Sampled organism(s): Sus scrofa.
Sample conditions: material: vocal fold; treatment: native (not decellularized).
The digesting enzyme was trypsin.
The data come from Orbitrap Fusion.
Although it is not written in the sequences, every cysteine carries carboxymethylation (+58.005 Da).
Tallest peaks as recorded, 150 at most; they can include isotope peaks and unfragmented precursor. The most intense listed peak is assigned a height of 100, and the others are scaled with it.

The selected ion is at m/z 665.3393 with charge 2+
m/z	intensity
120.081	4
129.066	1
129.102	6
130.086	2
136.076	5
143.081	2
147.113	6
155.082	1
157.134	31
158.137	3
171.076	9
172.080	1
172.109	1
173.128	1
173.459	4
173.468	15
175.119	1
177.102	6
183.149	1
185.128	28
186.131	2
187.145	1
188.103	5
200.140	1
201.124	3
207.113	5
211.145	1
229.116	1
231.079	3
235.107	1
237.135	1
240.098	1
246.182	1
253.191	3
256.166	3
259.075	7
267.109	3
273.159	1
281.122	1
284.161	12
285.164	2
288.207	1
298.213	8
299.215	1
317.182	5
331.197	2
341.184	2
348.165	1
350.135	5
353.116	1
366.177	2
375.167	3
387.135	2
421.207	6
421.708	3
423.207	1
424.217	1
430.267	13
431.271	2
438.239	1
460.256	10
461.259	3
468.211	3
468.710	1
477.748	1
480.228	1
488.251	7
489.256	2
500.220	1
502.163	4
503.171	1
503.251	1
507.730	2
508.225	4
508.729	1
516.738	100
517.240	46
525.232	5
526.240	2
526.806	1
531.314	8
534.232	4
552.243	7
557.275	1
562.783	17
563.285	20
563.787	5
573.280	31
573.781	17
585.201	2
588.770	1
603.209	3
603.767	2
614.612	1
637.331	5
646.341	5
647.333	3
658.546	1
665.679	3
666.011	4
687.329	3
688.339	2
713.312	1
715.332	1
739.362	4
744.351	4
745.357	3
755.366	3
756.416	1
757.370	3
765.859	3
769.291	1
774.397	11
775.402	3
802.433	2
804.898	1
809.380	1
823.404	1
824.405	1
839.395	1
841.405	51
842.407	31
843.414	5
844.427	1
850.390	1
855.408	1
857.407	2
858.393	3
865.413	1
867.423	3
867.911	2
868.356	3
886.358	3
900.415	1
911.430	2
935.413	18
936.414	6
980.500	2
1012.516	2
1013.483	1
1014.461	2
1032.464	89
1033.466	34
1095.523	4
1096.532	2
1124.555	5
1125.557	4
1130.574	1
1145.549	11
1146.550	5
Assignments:
129.102 y1-18
130.086 y1-17
147.113 y1
157.134 a2
158.137 a2 iso1
183.149 int(LP-28)
185.128 b2
186.131 b2 iso1
211.145 int(LP)
231.079 int(PC-28)
246.182 y2
259.075 int(PC)
284.161 int(PSV)
285.164 int(PSV) iso1
298.213 b3
299.215 b3 iso1
387.135 int(PCQ)
430.267 y4
431.271 y4 iso1
468.211 y8^2
468.710 y8^2 iso1
500.220 int(LPCQ)
502.163 int(PCQD)
503.171 int(PCQD) iso1
507.730 y9-18^2
508.225 y9-17^2
508.729 y9-17^2 iso1
516.738 y9^2
517.240 y9^2 iso1
531.314 y5
573.280 y10^2
573.781 y10^2 iso1
603.209 int(PCQDT)
646.341 y6
757.370 y7-17
774.397 y7
775.402 y7 iso1
900.415 b8
935.413 y8
936.414 y8 iso1
1014.461 y9-18
1032.464 y9
1033.466 y9 iso1
1145.549 y10
1146.550 y10 iso1
Match: AILPCQDTPSVK
Probability correct: 99%
Mods: only the fixed ones; Calculated mass: 1328.6646 Da; Share of listed intensity explained: 58%; Observed mass: 1328.664 Da
Looks chimeric with: AYDLQSDNLYK, charge 2, m/z 665.32; its peaks: b2 235.107, b3 350.135, y6 739.362, y7 867.423, y8 980.500